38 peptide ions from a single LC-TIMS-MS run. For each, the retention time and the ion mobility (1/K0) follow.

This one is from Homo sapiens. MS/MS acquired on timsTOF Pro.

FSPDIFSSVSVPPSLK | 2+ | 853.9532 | 84.8 min | 1.087
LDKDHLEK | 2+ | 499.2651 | 4.5 min | 0.848
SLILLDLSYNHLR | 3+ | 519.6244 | 76.9 min | 0.826
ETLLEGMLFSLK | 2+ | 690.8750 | 99.8 min | 0.995
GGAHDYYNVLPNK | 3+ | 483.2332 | 38.4 min | 0.829
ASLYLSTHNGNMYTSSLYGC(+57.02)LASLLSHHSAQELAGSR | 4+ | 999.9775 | 88.4 min | 1.103
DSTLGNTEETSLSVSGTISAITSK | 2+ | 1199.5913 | 80.4 min | 1.299
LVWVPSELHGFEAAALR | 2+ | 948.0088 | 81.4 min | 1.202
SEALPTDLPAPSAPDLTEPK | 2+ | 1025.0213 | 69.2 min | 1.203
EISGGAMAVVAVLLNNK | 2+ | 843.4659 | 99.8 min | 1.083
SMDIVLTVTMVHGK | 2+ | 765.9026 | 66.0 min | 1.082
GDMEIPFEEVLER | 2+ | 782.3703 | 86.7 min | 1.020
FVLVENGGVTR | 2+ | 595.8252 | 47.4 min | 0.905
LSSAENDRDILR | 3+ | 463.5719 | 30.3 min | 0.765
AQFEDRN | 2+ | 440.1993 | 7.9 min | 0.778
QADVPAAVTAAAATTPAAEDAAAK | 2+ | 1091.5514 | 57.0 min | 1.273
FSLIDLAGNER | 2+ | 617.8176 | 71.5 min | 0.930
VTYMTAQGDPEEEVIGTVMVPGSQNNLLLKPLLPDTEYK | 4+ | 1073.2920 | 101.4 min | 1.170
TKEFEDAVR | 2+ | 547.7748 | 22.4 min | 0.879
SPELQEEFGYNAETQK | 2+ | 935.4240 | 50.0 min | 1.115
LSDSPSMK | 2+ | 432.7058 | 19.9 min | 0.783
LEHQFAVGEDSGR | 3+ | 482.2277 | 29.4 min | 0.783
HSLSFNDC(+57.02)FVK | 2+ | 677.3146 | 46.1 min | 0.985
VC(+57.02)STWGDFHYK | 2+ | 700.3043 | 43.1 min | 0.995
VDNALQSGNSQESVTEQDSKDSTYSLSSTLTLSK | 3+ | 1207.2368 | 61.7 min | 1.155
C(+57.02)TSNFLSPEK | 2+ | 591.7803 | 35.3 min | 0.901
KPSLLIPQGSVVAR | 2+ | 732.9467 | 48.3 min | 1.029
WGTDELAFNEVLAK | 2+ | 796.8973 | 77.8 min | 1.037
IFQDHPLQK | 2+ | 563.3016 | 26.5 min | 0.917
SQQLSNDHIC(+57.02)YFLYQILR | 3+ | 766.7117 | 91.6 min | 0.914
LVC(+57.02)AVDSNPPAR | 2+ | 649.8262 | 31.9 min | 0.942
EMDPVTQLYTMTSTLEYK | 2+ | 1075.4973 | 97.1 min | 1.210
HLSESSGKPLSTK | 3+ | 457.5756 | 12.2 min | 0.813
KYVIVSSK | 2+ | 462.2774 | 17.9 min | 0.830
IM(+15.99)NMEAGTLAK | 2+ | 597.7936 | 33.5 min | 0.919
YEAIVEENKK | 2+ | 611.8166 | 20.8 min | 0.944
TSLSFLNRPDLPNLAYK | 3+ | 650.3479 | 73.0 min | 0.865
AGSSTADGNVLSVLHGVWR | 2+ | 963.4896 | 76.1 min | 1.217